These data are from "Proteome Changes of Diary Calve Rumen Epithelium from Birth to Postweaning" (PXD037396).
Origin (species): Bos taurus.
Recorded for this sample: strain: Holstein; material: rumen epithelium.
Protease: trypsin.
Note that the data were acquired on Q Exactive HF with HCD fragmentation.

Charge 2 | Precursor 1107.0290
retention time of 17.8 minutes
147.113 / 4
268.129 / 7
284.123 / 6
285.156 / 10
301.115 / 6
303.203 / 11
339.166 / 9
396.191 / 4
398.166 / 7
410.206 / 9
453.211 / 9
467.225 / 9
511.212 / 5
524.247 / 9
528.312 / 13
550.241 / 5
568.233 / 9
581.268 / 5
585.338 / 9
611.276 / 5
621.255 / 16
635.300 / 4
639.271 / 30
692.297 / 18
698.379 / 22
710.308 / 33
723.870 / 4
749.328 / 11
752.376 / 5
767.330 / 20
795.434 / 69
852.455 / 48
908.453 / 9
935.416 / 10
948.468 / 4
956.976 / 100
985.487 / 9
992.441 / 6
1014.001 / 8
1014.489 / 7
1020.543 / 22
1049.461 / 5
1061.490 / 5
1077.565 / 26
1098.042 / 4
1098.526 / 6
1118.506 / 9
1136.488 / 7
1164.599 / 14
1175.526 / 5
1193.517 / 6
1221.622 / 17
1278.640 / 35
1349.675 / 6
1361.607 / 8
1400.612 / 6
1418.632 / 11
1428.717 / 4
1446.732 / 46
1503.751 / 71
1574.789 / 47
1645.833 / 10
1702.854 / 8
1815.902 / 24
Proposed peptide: GEGGPP[+15.9949]GAAGPAGGSGPAGPP[+15.9949]GPQGVK
Confidence: fairly confident
Elemental formula: C93H145N29O34; Matched intensity: 94%; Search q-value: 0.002; Taxon: Bos taurus; Observed mass: 2212.043 Da
Peak annotations:
- y1, 147.113
- int GPP[+15.9949], 268.129
- int QGV, 285.156
- b4, 301.115
- y3, 303.203
- int PP[+15.9949]GA, 339.166
- b5, 398.166
- int PP[+15.9949]GAA, 410.206
- int P[+15.9949]GPQG, 453.211
- int PP[+15.9949]GAAG, 467.225
- b6, 511.212
- y5, 528.312
- b7, 568.233
- y6, 585.338
- a8, 611.276
- b8-H2O, 621.255
- b8, 639.271
- b9-H2O, 692.297
- y7, 698.379
- b9, 710.308
- y17^2+, 723.870
- b10-H2O, 749.328
- y18^2+, 752.376
- b10, 767.330
- y8, 795.434
- y9, 852.455
- y22^2+, 908.453
- b12, 935.416
- y23-NH3^2+, 948.468
- y23^2+, 956.976
- y24^2+, 985.487
- b13, 992.441
- y25^2+, 1014.001
- y11, 1020.543
- b14, 1049.461
- y12, 1077.565
- parent-NH3^2+, 1098.526
- b15, 1136.488
- y13, 1164.599
- b16, 1193.517
- y14, 1221.622
- y15, 1278.640
- y16, 1349.675
- b18, 1361.607
- b19-H2O, 1400.612
- b19, 1418.632
- y17-H2O, 1428.717
- y17, 1446.732
- y18, 1503.751
- y19, 1574.789
- y20, 1645.833
- y21, 1702.854
- y22, 1815.902